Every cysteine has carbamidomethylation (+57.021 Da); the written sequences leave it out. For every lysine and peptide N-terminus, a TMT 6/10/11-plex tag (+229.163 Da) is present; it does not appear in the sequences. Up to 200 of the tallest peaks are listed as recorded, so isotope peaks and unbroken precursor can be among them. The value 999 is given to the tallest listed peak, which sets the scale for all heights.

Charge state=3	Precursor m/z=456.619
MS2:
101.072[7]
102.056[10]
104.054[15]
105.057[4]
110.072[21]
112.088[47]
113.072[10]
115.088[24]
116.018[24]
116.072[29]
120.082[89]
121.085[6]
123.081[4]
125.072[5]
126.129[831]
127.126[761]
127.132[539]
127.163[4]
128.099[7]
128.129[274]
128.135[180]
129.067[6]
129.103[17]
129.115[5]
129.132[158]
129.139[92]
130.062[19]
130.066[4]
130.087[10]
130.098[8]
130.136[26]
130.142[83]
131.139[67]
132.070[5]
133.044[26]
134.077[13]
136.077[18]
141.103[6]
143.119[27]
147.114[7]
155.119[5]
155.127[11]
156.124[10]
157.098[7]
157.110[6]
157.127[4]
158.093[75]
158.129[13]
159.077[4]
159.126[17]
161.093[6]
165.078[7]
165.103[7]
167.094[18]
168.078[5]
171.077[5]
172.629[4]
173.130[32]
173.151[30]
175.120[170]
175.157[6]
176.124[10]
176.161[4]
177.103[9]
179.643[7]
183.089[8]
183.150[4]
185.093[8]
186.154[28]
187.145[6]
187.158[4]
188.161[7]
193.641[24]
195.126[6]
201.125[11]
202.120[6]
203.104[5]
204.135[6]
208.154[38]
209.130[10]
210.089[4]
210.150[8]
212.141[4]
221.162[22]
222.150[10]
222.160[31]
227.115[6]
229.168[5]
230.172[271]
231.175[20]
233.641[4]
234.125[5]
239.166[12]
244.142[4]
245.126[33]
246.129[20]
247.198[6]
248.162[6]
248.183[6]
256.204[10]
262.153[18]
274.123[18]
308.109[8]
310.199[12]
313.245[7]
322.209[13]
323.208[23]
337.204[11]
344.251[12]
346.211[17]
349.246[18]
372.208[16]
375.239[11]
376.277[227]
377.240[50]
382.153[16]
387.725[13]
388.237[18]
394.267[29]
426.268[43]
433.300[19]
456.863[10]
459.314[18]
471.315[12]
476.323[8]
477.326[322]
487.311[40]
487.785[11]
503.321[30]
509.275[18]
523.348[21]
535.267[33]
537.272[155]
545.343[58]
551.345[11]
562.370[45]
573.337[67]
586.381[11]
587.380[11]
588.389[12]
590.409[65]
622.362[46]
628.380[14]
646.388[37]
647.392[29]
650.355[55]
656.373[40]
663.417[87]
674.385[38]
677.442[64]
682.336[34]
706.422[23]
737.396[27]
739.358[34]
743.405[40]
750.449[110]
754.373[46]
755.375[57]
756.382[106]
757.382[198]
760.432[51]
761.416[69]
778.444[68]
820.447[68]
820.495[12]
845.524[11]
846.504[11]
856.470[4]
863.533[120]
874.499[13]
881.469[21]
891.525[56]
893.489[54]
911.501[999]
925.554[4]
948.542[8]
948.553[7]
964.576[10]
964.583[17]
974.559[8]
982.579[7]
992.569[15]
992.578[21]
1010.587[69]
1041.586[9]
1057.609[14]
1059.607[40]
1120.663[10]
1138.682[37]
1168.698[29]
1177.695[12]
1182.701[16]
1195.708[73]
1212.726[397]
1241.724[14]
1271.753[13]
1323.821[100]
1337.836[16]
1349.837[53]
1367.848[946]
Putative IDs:
1) RGFTSLTK [firm, 98%]
Matched intensity: 55%
Cleavages seen: 6 of 7
Protein: Large ribosomal subunit protein uL15 (rplO, Q0K638)
Position in protein: 64-71
Species: Cupriavidus necator
Precursor neutral mass: 1366.835 Da
Residues whose order the peaks leave open: F3-T4
Fragment matches:
112.088	imm(R-NH3)
120.082	imm(F)
121.085	imm(F) M+1
126.129	tag reporter
127.126	tag reporter
127.132	tag reporter
128.129	tag reporter
128.135	tag reporter
129.115	imm(R)
129.132	tag reporter
129.139	tag reporter
130.136	tag reporter
130.142	tag reporter
131.139	tag reporter
193.641	b1++
222.150	b2++
230.172	tag ion
231.175	tag ion M+1
239.166	y2++
337.204	b4-H2O++
346.211	b4++
376.277	y1
426.268	b2-NH3
459.314	y2-H2O
477.326	y2
487.785	b7-H2O++
562.370	a3
573.337	b3-NH3
590.409	y3
674.385	b4-NH3
677.442	y4
750.449	a5
760.432	b5-H2O
761.416	b5-NH3
778.444	b5
863.533	a6
874.499	b6-NH3
891.525	b6
925.554	y6
964.576	y7-H2O
964.583	a7
974.559	b7-H2O
982.579	y7
992.569	b7
1367.848	parent

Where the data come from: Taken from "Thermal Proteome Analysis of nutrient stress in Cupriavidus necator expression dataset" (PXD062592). The specimen is from Cupriavidus necator H16. Experimental condition: strain: H16; material: cells. Protease: trypsin. Recorded on Q Exactive. Processing: isotope clusters collapsed and converted to charge 1; other peaks left as measured.